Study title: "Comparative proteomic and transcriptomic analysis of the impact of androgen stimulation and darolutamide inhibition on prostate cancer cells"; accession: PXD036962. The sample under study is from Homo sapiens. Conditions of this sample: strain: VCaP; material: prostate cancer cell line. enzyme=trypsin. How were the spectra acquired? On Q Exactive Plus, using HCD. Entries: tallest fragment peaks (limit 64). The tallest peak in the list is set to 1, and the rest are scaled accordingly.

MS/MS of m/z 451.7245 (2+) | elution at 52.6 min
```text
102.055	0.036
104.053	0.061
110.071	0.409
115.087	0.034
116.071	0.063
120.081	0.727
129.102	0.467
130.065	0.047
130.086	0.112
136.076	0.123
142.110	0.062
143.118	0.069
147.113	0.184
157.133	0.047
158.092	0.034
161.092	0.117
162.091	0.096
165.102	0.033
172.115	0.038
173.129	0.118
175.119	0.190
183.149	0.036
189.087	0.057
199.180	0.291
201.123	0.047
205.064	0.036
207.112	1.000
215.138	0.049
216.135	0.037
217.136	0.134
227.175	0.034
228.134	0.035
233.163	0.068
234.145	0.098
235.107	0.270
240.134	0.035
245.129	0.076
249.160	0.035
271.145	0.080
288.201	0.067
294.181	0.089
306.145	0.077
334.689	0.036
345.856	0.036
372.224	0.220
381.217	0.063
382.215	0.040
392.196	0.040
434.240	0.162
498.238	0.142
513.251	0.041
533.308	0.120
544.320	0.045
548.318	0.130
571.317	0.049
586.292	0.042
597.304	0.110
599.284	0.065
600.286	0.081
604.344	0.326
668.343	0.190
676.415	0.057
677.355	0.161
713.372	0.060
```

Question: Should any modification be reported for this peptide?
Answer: Yes, the peptide carries oxidation on M6.

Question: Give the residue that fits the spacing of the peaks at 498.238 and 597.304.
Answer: The spacing comes out at 99.066. That corresponds to valine (V), residue mass 99.068.

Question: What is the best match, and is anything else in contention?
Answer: SFAVGM(ox)FK, 0.99

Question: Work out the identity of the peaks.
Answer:
m/z 104.053: immonium M
m/z 120.081: immonium F
m/z 129.102: y1-H2O
m/z 130.086: y1-NH3
m/z 147.113: y1
m/z 207.112: a2
m/z 228.134: int(AVG)
m/z 235.107: b2
m/z 294.181: y2
m/z 306.145: b3
m/z 434.240: y4-CH4SO
m/z 498.238: y4
m/z 533.308: y5-CH4SO
m/z 597.304: y5
m/z 604.344: y6-CH4SO
m/z 668.343: y6